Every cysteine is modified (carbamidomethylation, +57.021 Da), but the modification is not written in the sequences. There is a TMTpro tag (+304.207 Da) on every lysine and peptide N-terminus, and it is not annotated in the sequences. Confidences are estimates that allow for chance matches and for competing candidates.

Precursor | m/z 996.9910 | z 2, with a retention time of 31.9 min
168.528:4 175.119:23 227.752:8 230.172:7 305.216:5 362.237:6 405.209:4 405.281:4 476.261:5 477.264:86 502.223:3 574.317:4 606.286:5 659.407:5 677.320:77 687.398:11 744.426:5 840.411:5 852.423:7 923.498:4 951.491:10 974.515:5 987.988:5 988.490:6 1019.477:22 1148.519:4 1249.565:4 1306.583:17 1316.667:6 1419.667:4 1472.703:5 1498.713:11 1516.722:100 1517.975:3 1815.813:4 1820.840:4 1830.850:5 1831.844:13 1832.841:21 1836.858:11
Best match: GDPLGTEGGLDASNTER
Certainty: 99%
PTMs: only the fixed ones
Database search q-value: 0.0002
Source protein: Receptor-type tyrosine-protein phosphatase eta (PTPRJ, Q12913)
Position in protein: 282-298
Measured neutral mass: 1991.967 Da
Residues whose order the peaks leave open: G8-D11, S13-N14, T15-E16
Ions assigned:
  175.119 y1 +R
  405.209 y3 +TE
  606.286 y5 +SN
  677.320 y6 +A
  1019.477 y10
  1148.519 y11 +E
  1249.565 y12 +T
  1306.583 y13 +G
  1419.667 y14 +L
  1516.722 y15 +P
  362.237 b1 +G
  477.264 b2 +D
  574.317 b3 +P
  687.398 b4 +L
  744.426 b5 +G
  974.515 b7 +TE
  1316.667 b11
  502.223 y4-NH3
  1498.713 y15-H2O
  659.407 a4
  987.988 precursor-H2O++
  988.490 precursor-NH3++
  305.216 whole tag

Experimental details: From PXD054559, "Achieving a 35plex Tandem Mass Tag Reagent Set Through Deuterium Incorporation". The analysed material came from Homo sapiens. Recorded for this sample: material: cells. The digesting enzyme was trypsin. How were the ions fragmented? By HCD.